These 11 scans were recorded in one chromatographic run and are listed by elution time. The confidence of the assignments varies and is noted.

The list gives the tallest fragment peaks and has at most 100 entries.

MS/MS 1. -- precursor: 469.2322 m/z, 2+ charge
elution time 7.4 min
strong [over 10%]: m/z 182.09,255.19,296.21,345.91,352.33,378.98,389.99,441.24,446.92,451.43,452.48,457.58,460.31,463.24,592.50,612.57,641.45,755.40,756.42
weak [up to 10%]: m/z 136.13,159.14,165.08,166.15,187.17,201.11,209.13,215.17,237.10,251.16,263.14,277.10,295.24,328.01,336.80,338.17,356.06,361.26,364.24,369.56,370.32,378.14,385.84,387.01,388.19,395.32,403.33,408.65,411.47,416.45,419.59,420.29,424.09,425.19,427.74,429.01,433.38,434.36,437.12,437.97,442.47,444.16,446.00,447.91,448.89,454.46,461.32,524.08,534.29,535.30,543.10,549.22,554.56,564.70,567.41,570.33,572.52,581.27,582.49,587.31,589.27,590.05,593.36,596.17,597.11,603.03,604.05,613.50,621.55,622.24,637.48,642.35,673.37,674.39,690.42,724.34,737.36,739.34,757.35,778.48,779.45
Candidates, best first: unassigned

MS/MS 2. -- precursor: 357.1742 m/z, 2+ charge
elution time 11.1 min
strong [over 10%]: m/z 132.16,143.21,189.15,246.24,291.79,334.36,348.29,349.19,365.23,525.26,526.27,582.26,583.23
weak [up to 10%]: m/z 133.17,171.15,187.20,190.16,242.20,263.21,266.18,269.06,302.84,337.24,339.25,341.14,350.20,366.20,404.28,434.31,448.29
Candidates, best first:
- HGAVC(+57.02)GL, probability 80%
Annotated peaks: y(1) at 132.16 | y(2)-18 at 171.15 | y(2) at 189.15 | b(5)^2 at 263.21 | b(3) at 266.18 | b(6)^2 at 291.79 | p-18^2 at 348.29 | b(4) at 365.23 | b(4) iso1 at 366.20 | b(5) at 525.26 | b(5) iso1 at 526.27 | b(6) at 582.26 | b(6) iso1 at 583.23

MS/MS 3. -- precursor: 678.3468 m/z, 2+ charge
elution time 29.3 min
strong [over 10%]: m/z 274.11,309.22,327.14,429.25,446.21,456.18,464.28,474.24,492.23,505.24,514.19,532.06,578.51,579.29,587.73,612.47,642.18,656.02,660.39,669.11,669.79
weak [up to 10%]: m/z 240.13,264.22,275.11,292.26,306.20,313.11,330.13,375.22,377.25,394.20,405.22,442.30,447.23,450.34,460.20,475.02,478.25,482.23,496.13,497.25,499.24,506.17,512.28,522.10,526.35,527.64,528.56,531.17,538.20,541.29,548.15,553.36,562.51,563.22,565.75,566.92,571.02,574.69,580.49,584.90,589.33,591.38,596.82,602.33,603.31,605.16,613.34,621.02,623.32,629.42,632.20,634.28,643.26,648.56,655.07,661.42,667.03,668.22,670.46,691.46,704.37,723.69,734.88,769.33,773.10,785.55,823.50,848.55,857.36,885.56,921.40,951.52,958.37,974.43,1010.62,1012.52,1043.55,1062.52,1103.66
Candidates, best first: no peptide assigned

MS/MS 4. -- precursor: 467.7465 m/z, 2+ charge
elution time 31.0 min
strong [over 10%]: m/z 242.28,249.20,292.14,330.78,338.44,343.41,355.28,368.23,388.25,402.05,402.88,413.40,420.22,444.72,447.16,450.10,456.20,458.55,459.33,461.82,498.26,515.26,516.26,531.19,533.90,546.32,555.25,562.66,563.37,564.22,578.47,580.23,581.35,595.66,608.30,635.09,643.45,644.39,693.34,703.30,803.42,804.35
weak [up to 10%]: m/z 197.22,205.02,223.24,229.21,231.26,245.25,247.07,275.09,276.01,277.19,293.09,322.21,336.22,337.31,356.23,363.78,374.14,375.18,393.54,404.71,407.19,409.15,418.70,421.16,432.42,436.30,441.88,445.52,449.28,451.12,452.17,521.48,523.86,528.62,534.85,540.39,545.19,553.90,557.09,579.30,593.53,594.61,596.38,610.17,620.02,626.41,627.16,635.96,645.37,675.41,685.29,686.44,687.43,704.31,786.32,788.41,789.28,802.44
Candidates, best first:
- KLLC(+57.02)QC(+57.02)L, probability 85%
Modifications: carbamidomethylation on C4 and carbamidomethylation on C6 | Precursor mass error: +0.9 ppm | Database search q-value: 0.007 | Order not fixed by the main ion series: K1-L2
Annotated peaks: b(2) at 242.28 | y(2) at 292.14 | b(3)-18 at 337.31 | b(3) at 355.28 | b(3) iso1 at 356.23 | y(3) at 420.22 | y(3) iso1 at 421.16 | p-18^2 at 458.55 | b(4)-17 at 498.26 | b(4) at 515.26 | b(4) iso1 at 516.26 | y(4) at 580.23 | y(4) iso1 at 581.35 | b(5) at 643.45 | b(5) iso1 at 644.39 | y(5) at 693.34 | b(6)-17 at 786.32 | y(6)-18 at 788.41 | b(6) at 803.42 | b(6) iso1 at 804.35

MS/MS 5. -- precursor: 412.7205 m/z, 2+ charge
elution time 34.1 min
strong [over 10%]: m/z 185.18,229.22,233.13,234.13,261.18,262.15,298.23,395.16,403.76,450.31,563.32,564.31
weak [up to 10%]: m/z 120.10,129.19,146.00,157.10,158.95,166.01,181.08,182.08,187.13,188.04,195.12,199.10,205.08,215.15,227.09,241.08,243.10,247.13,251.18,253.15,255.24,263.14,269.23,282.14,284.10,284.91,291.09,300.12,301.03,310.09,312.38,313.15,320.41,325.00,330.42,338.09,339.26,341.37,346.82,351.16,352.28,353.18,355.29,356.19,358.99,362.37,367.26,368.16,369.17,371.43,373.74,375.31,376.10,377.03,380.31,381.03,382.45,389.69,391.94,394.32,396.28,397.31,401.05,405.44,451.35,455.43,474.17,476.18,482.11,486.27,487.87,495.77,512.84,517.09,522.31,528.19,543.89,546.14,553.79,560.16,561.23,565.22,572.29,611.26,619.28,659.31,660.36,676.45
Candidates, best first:
- TC(+57.02)LVKGF, probability 75%
Annotated peaks: imm. F at 120.10 | y(1) at 166.01 | y(2)-18 at 205.08 | b(2) at 262.15 | y(3) at 351.16 | p-18^2 at 403.76 | y(4) at 450.31 | y(4) iso1 at 451.35 | b(4) at 474.17 | y(5) at 563.32 | y(5) iso1 at 564.31 | b(6) at 659.31 | b(6) iso1 at 660.36

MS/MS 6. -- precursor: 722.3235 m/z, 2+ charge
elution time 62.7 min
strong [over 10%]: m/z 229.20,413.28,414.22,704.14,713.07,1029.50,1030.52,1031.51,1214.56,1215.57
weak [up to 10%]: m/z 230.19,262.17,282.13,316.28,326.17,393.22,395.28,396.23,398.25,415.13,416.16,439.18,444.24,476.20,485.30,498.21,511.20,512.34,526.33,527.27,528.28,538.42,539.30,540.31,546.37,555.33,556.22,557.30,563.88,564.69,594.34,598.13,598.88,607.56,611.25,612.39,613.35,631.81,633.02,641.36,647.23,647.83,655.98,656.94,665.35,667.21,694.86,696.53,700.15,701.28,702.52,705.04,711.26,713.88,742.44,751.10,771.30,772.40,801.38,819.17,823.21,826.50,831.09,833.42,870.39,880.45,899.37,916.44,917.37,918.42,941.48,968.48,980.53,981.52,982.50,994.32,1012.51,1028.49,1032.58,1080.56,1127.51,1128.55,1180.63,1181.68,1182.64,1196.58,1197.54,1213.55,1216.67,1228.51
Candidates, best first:
- EGQVSGM(+15.99)PNDPSPL, probability 90%
Modifications: oxidation on M7 | Precursor mass error: -1.6 ppm | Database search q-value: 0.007 | Order not fixed by the main ion series: E1-V4, S5-N9, P13-L14
Annotated peaks: y(2) at 229.20 | y(3) at 316.28 | y(4)-18 at 395.28 | y(4) at 413.28 | b(4) at 414.22 | b(4) iso1 at 415.13 | y(5) at 528.28 | p-18^2 at 713.07 | b(9) at 916.44 | y(10)-18 at 1012.51 | y(10) at 1030.52 | b(11) at 1128.55 | b(12) at 1215.57 | b(12) iso1 at 1216.67

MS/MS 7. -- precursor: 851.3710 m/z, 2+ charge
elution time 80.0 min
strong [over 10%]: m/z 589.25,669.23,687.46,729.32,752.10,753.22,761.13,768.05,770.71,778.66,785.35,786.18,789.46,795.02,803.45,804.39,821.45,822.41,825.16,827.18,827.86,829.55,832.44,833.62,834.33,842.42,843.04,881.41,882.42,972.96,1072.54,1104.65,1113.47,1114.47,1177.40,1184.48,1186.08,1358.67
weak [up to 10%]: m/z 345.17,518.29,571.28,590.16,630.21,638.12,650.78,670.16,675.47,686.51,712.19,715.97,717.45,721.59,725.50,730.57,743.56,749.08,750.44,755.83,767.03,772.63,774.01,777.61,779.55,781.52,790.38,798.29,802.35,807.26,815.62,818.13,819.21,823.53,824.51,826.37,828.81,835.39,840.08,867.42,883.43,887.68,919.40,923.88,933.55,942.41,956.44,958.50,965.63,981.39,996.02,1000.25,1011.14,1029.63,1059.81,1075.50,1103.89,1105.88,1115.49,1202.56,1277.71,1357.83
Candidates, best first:
- YEPQAPSAEVEMTSY, probability 85%
Modifications: none | Precursor mass error: +2.0 ppm | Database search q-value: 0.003 | Order not fixed by the main ion series: Y1-Q4, S7-E9, E11-Y15
Annotated peaks: b(4) at 518.29 | b(5)-18 at 571.28 | b(5) at 589.25 | b(5) iso1 at 590.16 | y(5) at 630.21 | b(6)-17 at 669.23 | b(6)-17 iso1 at 670.16 | b(6) at 686.51 | y(6) at 729.32 | p-18^2 at 842.42 | b(9)-17 at 956.44 | b(10) at 1072.54 | y(10) at 1113.47 | y(11) at 1184.48

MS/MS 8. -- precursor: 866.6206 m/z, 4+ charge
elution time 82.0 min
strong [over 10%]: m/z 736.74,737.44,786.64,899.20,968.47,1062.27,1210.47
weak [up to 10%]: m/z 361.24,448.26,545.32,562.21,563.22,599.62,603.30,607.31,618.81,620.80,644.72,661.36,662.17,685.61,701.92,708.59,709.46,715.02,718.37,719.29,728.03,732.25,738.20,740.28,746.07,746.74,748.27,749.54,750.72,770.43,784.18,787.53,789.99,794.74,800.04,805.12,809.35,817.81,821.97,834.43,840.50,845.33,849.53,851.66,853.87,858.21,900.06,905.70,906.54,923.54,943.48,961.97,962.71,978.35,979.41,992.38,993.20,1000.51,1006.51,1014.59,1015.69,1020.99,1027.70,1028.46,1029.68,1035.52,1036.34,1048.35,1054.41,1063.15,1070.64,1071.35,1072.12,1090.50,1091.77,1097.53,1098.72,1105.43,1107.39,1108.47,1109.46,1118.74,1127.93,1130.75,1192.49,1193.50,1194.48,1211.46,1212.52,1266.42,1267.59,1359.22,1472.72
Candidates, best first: not identified

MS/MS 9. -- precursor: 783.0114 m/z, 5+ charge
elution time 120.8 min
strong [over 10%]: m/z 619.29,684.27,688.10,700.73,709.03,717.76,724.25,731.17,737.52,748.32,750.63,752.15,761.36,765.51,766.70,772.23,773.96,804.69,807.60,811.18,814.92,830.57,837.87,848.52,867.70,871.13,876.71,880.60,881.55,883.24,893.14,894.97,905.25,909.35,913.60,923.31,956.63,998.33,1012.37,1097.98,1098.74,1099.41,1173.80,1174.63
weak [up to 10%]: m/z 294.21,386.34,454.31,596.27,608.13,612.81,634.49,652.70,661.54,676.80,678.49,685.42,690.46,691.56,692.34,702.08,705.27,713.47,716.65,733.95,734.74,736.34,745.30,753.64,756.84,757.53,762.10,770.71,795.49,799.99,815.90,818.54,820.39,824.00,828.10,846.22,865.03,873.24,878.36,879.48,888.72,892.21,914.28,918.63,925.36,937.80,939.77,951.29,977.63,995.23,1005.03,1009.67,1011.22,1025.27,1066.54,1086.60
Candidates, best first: unknown

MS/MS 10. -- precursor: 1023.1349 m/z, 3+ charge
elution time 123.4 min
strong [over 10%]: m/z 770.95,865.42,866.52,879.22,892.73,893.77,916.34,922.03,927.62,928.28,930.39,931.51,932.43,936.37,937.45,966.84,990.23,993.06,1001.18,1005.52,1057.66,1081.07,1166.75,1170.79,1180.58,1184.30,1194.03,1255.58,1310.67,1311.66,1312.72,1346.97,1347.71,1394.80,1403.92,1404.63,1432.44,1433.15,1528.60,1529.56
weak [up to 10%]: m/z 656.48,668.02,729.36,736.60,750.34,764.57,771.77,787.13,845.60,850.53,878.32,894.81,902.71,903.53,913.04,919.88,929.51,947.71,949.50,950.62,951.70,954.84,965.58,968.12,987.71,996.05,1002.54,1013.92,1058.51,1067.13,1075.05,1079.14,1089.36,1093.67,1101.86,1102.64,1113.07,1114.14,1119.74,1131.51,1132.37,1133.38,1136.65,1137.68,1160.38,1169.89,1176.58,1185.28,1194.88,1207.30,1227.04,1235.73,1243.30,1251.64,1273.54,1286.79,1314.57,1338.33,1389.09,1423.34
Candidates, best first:
- GQGSGPIMLDEVQC(+57.02)TGTEASLADC(+57.02)KSLGW, probability 90%
Modifications: carbamidomethylation on C14 and carbamidomethylation on C24 | Precursor mass error: +3.1 ppm | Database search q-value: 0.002 | Order not fixed by the main ion series: G1-M8, D10-Q13, C14-A19, S20-L21, C24-S26, G28-W29
Annotated peaks: y(6) at 750.34 | y(7) at 865.42 | y(16)^2 at 878.32 | y(8) at 936.37 | y(8) iso1 at 937.45 | y(20)^2 at 1114.14 | y(10) at 1136.65 | y(10) iso1 at 1137.68 | y(21)^2 at 1170.79 | b(26)^2 at 1346.97 | b(27)^2 at 1403.92

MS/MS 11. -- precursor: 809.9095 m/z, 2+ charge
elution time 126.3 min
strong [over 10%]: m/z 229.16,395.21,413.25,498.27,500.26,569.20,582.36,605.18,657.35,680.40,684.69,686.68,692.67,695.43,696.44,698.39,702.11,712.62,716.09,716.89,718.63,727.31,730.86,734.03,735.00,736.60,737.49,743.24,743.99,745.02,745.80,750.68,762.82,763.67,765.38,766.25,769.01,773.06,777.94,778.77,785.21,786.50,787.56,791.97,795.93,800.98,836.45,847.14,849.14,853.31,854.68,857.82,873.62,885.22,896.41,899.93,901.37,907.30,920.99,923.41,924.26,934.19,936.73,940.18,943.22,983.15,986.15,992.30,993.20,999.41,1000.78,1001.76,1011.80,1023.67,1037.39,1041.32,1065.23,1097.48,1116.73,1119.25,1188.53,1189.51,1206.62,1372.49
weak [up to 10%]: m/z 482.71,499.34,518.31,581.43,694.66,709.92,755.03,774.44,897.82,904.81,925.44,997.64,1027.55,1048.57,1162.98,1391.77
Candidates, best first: unknown

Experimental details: Derived from Homo sapiens. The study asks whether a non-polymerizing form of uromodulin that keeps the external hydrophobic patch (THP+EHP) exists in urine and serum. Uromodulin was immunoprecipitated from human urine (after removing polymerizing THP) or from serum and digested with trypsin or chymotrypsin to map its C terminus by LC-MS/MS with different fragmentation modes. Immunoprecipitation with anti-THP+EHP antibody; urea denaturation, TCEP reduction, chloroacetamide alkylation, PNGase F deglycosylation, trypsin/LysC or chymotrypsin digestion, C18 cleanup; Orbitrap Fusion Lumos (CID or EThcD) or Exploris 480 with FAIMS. The sample: method: Orbitrap Fusion Lumos, chymotrypsin digest, CID. Digestion enzyme: chymotrypsin. The spectra were recorded with CID fragmentation. Fragment masses are of low resolution, good to about 0.5 m/z.